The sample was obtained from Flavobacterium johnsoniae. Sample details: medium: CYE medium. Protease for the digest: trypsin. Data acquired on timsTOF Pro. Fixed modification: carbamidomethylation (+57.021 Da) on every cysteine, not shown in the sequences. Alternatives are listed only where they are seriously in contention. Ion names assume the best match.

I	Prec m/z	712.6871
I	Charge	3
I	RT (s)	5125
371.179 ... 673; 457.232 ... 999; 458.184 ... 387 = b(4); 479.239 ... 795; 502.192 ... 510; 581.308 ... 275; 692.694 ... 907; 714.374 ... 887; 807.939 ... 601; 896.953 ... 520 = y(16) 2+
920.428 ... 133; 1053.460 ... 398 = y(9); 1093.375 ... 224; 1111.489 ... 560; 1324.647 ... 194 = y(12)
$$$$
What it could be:
* DVENILQTLGM[Oxidation]DLTDDSIK (60%)
* something unlisted (40%)
Observed mass: 2135.039 Da